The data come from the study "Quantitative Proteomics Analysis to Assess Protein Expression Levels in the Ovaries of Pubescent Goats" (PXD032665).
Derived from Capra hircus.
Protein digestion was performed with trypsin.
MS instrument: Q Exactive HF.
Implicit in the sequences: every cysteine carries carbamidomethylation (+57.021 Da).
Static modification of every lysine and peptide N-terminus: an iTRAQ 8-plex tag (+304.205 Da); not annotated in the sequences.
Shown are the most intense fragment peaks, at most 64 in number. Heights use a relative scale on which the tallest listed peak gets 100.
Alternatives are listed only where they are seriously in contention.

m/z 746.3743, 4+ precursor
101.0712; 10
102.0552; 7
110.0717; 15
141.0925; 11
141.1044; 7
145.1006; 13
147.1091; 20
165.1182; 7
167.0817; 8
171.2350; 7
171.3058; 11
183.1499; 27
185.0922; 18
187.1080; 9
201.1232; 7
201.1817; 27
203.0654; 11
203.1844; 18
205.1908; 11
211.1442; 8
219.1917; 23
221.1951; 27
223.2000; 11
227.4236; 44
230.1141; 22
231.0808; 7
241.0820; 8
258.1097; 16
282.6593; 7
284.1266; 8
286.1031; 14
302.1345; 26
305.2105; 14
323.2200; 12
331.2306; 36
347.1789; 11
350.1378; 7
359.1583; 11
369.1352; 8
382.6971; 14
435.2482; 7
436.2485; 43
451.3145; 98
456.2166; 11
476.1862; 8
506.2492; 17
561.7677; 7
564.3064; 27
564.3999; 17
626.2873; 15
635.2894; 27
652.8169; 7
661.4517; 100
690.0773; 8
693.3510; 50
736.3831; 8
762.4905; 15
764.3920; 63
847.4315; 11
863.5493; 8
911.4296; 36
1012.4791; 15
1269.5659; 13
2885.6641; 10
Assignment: MQEAM[Oxidation]TQEVSDVFSDTTTPIK, confident, 99%
Elemental formula: C113[13C]14H208N30[15N]2O45S2 | Theoretical neutral mass: 2981.4823 Da | Precursor error: -4.8 ppm | Cleavages seen: 12 of 20 | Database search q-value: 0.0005 | Observed mass: 2981.468 Da | Residues whose order the peaks leave open: Q7-E8, V9-T16
Peaks accounted for:
y(3): 661.4517
y(1): 451.3145
b(4): 764.3920
b(3): 693.3510
b(1): 436.2485
y(3)^2: 331.2306
b(5): 911.4296
internal-PI-CO: 183.1499
b(2): 564.3064
internal-VSD: 302.1345
internal-TQ: 230.1141
y(2): 564.3999
internal-QE: 258.1097
y(4): 762.4905
b(6): 1012.4791
tag ion: 305.2105
b(8): 1269.5659
internal-SD: 203.0654
immonium Q: 101.0712
internal-VS: 187.1080
y(5): 863.5493
internal-PI: 211.1442
immonium E: 102.0552